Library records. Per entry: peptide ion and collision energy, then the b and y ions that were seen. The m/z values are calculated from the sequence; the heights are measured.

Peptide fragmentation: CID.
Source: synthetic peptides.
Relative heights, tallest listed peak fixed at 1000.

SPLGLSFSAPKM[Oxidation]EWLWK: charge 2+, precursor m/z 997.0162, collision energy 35
333.1921, 177 = y2
446.2762, 118 = y3
468.2816, 177 = b5
555.3137, 59 = b6
632.3555, 235 = y4
702.3821, 59 = b7
761.3981, 59 = y5
763.3790, 177 = y12(2+)
789.4141, 118 = b8
830.9238, 118 = b15(2+)
848.4318, 412 = y14(2+)
860.4512, 235 = b9
904.9738, 235 = y15(2+)
908.4335, 59 = y6
923.9634, 177 = b16(2+)
953.5002, 118 = y16(2+)
957.5040, 59 = b10
1133.5812, 1000 = y8
1204.6183, 353 = y9
1291.6504, 529 = y10
1361.6770, 177 = b13
1438.7188, 294 = y11
1525.7509, 353 = y12
1547.7562, 118 = b14
1660.8403, 235 = b15

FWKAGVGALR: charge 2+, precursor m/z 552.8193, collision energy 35
175.1190, 120 = y1
258.1686, 20 = y5(2+)
288.2030, 20 = y2
295.6579, 10 = b5(2+)
334.1550, 390 = b2
359.2401, 20 = y3
386.2454, 790 = y8(2+)
416.2616, 220 = y4
462.2500, 110 = b3
465.7634, 10 = b9(2+)
479.2851, 220 = y9(2+)
515.3300, 180 = y5
533.2871, 290 = b4
572.3515, 580 = y6
590.3085, 30 = b5
643.3886, 1000 = y7
689.3770, 120 = b6
746.3984, 20 = b7
771.4835, 660 = y8
817.4355, 20 = b8
930.5196, 40 = b9
957.5629, 30 = y9

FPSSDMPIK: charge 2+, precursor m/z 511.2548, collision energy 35
147.1128, 19 = y1
245.1284, 333 = b2
260.1969, 37 = y2
332.1605, 56 = b3
345.6782, 37 = y6(2+)
357.2496, 130 = y3
389.1942, 93 = y7(2+)
419.1925, 37 = b4
488.2901, 352 = y4
534.2195, 204 = b5
603.3171, 93 = y5
665.2599, 74 = b6
690.3491, 185 = y6
762.3127, 56 = b7
777.3811, 1000 = y7
874.4339, 241 = y8
875.3968, 204 = b8

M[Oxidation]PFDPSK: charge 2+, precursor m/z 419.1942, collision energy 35
147.1128, 20 = y1
234.1448, 20 = y2
245.0954, 60 = b2
331.1976, 1000 = y3
345.6765, 80 = y6(2+)
392.1638, 30 = b3
446.2245, 70 = y4
507.1908, 630 = b4
593.2930, 100 = y5
690.3457, 70 = y6
691.2756, 60 = b6

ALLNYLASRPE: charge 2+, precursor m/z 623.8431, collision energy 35
245.1132, 400 = y2
298.2125, 20 = b3
401.2143, 150 = y3
412.2554, 30 = b4
475.2405, 20 = y8(2+)
488.2463, 200 = y4
501.7902, 110 = b9(2+)
531.7825, 60 = y9(2+)
550.3166, 30 = b10(2+)
559.2834, 290 = y5
575.3188, 140 = b5
588.3246, 20 = y10(2+)
672.3675, 200 = y6
688.4028, 90 = b6
759.4399, 70 = b7
835.4308, 70 = y7
846.4720, 70 = b8
949.4738, 80 = y8
1002.5731, 1000 = b9
1062.5579, 20 = y9

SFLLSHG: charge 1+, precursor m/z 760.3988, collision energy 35
213.0982, 71 = y2
235.1077, 60 = b2
300.1302, 524 = y3
348.1918, 250 = b3
413.2143, 381 = y4
461.2758, 83 = b4
526.2984, 417 = y5
548.3079, 155 = b5
673.3668, 36 = y6
685.3668, 1000 = b6

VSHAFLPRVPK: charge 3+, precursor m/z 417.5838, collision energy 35
187.1077, 86 = b2
244.1656, 17 = y2
298.6976, 86 = y5(2+)
324.1666, 103 = b3
395.2037, 52 = b4
428.7738, 86 = y7(2+)
464.2924, 535 = y8(2+)
504.2929, 190 = b9(2+)
532.8218, 1000 = y9(2+)
542.2722, 69 = b5
552.8193, 103 = b10(2+)
576.3378, 500 = y10(2+)
596.3879, 190 = y5
655.3562, 34 = b6
709.4719, 17 = y6
856.5403, 34 = y7
927.5775, 17 = y8

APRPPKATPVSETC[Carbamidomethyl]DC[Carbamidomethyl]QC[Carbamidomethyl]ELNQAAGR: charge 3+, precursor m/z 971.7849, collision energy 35
303.1775, 110 = y3
325.1983, 100 = b3
374.2146, 190 = y4
410.2454, 20 = b8(2+)
422.2510, 20 = b4
502.2732, 180 = y5
508.3060, 70 = b10(2+)
509.7404, 20 = y9(2+)
551.8220, 20 = b11(2+)
616.3162, 660 = y6
647.3987, 120 = b6
653.7850, 30 = y11(2+)
666.8671, 80 = b13(2+)
711.2985, 30 = y12(2+)
718.4359, 110 = b7
729.4002, 410 = y7
746.8824, 130 = b14(2+)
791.3138, 70 = y13(2+)
804.3959, 790 = b15(2+)
819.4835, 280 = b8
841.8376, 60 = y14(2+)
858.4428, 340 = y8
884.4113, 220 = b16(2+)
906.3589, 40 = y15(2+)
916.5363, 80 = b9
948.4406, 650 = b17(2+)
949.8749, 190 = y16(2+)
999.4091, 10 = y17(2+)
1015.6047, 170 = b10
1018.4734, 510 = y9
1028.4559, 220 = b18(2+)
1047.9355, 410 = y18(2+)
1092.9772, 420 = b19(2+)
1098.4594, 80 = y19(2+)
1102.6367, 30 = b11
1133.9779, 20 = y20(2+)
1146.5320, 200 = y10
1149.5192, 660 = b20(2+)
1198.0254, 80 = y21(2+)
1206.5406, 380 = b21(2+)
1231.6793, 120 = b12
1270.5699, 490 = b22(2+)
1295.0781, 250 = y23(2+)
1306.5626, 1000 = y11
1332.7271, 140 = b13
1341.6071, 660 = b24(2+)
1370.1178, 150 = b25(2+)
1373.1287, 20 = y24(2+)
1421.5896, 220 = y12
1492.7577, 20 = b14
1581.6202, 140 = y13
1607.7847, 70 = b15
1682.6680, 120 = y14
1767.8153, 10 = b16
1811.7106, 30 = y15
1898.7426, 70 = y16

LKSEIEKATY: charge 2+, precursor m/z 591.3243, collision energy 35
182.0812, 50 = y1
242.1863, 250 = b2
283.1288, 160 = y2
329.2183, 70 = b3
350.6974, 20 = b6(2+)
354.1660, 20 = y3
427.2187, 10 = y7(2+)
450.2635, 30 = b8(2+)
458.2609, 90 = b4
470.7347, 10 = y8(2+)
482.2609, 180 = y4
500.7873, 560 = b9(2+)
534.7822, 300 = y9(2+)
571.3450, 170 = b5
611.3035, 130 = y5
700.3876, 120 = b6
724.3876, 170 = y6
828.4825, 120 = b7
853.4302, 150 = y7
899.5197, 190 = b8
940.4622, 1000 = y8
1000.5673, 90 = b9

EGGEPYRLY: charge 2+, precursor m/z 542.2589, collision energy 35
182.0812, 90 = y1
187.0713, 230 = b2
244.0928, 20 = b3
295.1652, 80 = y2
356.1949, 340 = y5(2+)
373.1354, 140 = b4
451.2664, 200 = y3
614.3297, 30 = y4
633.2515, 10 = b6
711.3824, 1000 = y5
789.3526, 30 = b7
897.4465, 20 = y7
902.4366, 60 = b8

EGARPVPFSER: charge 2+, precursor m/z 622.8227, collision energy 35
354.1954, 10 = b7(2+)
391.1936, 10 = y3
414.2096, 80 = b4
494.2722, 30 = y8(2+)
529.7907, 10 = y9(2+)
558.3015, 1000 = y10(2+)
610.3307, 100 = b6
635.3148, 170 = y5
734.3832, 20 = y6
831.4359, 410 = y7
854.4519, 60 = b8
941.4839, 50 = b9
1070.5265, 180 = b10

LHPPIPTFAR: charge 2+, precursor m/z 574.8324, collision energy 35
251.1503, 300 = b2
401.2345, 20 = y7(2+)
449.7609, 1000 = y8(2+)
518.2903, 20 = y9(2+)
558.3398, 10 = b5
591.3250, 20 = y5
801.4617, 40 = y7
898.5145, 750 = y8